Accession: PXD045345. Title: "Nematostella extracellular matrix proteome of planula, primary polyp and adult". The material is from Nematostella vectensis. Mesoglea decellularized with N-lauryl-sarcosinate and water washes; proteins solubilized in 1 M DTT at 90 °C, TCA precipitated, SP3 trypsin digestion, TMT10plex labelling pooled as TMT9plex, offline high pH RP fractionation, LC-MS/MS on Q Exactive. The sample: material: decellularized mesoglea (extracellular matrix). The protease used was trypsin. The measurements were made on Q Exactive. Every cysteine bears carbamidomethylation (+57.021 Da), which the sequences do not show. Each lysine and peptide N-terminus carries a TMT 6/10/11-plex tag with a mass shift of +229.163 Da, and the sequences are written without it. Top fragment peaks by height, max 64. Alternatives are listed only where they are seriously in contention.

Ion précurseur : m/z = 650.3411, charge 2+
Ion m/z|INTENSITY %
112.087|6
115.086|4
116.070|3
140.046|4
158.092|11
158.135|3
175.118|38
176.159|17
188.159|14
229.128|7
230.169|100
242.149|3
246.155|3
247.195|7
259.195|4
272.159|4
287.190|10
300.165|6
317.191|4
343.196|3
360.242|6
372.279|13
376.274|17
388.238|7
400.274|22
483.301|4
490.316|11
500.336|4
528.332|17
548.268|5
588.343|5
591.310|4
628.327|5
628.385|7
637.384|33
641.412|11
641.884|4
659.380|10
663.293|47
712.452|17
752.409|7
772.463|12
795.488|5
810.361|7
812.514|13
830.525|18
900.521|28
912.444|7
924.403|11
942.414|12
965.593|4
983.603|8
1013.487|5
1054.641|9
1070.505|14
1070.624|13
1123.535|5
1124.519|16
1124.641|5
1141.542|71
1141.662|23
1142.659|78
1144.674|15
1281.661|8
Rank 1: GTCDFNK (prob. 99%)
Theoretical neutral mass: 1298.6695 Da
Error: -1.4 ppm
Explained intensity: 31%
Taxon: Nematostella vectensis
Precursor neutral mass: 1298.668 Da
Matched peaks:
376.274 y1
490.316 y2
637.384 y3
752.409 y4
912.444 y5
1013.487 y6
287.190 b1
388.238 b2
548.268 b3
663.293 b4
810.361 b5
924.403 b6
259.195 a1
360.242 a2
230.169 tag ion